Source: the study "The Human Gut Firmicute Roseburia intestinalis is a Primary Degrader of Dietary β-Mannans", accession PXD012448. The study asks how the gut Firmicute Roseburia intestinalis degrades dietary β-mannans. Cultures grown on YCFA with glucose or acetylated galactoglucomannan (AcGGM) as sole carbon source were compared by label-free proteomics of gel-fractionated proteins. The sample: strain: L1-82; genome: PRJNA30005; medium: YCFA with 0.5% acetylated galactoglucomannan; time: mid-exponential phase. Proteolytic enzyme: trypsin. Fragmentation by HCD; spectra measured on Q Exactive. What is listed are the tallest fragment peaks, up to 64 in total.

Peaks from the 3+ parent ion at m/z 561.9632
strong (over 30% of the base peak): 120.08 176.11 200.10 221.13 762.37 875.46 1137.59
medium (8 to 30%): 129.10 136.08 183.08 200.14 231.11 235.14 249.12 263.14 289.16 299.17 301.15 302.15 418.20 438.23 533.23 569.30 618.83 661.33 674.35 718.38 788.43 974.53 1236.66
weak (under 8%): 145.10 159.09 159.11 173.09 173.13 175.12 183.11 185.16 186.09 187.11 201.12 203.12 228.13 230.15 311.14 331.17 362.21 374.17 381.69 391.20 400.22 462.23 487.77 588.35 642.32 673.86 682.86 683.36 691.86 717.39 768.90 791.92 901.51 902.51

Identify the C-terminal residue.
Arginine (R)

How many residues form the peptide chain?
Residues: 15.

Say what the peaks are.
120.08: F immonium
136.08: Y immonium
145.10: int TA-CO
173.09: int TA
175.12: y1
200.10: int AQ
200.14: int QV-CO
221.13: a2
228.13: int QV
230.15: int TK
231.11: b2-H2O
235.14: int VY-CO
249.12: b2
263.14: int VY
289.16: y3
299.17: int AQV
301.15: int TAQ
302.15: b3-H2O
331.17: y6++
362.21: int VYV
381.69: y7++
391.20: int QVY
400.22: int TAQV
418.20: y4
438.23: y8++
462.23: int AQVY
487.77: y9++
533.23: y5
569.30: y10++
618.83: y11++
661.33: y6
673.86: y12-H2O++
674.35: y12-NH3++
682.86: y12++
683.36: y12++ isotope
718.38: y13++
762.37: y7
768.90: y14++
875.46: y8
974.53: y9
1137.59: y10
1236.66: y11

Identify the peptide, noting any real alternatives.
FTAQVYVLTKDEGGR
Posterior probability: 99%

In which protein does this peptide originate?
Elongation factor Tu (tuf, C7GG86), residues 306 to 320.

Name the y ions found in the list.
y1, y3, y4, y5, y6, y7, y8, y9, y10, y11, y12, y13 and y14.

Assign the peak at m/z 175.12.
The ion y1 accounts for m/z 175.12: the last residue (R), charge 1+.

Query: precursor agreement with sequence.
Calc. m/z 561.9615, error +3.0 ppm.